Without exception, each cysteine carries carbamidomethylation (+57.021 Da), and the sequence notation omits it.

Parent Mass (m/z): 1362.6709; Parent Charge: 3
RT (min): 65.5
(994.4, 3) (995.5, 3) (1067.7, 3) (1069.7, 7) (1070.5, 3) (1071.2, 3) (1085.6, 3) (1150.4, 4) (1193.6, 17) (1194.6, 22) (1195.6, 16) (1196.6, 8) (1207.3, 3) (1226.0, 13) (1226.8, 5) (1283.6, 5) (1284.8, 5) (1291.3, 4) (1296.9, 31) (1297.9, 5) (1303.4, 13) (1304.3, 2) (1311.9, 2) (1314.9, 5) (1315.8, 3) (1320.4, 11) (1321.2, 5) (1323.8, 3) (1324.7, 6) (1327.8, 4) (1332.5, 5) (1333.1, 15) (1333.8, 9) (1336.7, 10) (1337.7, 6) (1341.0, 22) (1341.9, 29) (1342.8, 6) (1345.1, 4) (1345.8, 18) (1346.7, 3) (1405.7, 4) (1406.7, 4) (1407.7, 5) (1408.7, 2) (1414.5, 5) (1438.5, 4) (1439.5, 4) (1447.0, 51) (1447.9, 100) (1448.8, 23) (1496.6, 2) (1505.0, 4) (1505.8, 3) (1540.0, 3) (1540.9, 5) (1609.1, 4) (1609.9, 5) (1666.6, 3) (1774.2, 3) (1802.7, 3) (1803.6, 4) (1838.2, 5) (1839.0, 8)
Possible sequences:
1) KAPDAGGCLHADPDLGVLCPTGCQLQEALLQ[Deamidated]Q[Deamidated]ERPIR - doubtful
2) KAPDAGGCLHADPDLGVLCPTGCQ[Deamidated]LQEALLQQ[Deamidated]ERPIR - doubtful
3) KAPDAGGCLHADPDLGVLCPTGCQLQ[Deamidated]EALLQQ[Deamidated]ERPIR - doubtful
4) KAPDAGGCLHADPDLGVLCPTGCQ[Deamidated]LQEALLQ[Deamidated]QERPIR - doubtful
The doubt is over which residue is modified.
Observed mass: 4084.991 Da
Fragment matches for the first candidate:
y25 2+	1447.0
y23 2+	1341.0
b12	1193.6
y33 3+ or y10	1226.0
y36 3+	1320.4
y11-H2O	1336.7
y22 2+	1284.8
b14	1405.7

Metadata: Sample organism: Homo sapiens. Experimental condition: material: decellularized left ventricular extracellular matrix (pooled). Digestion was done with trypsin. These are CID spectra acquired on LTQ Orbitrap. Expect fragment mass errors of up to 0.5 m/z.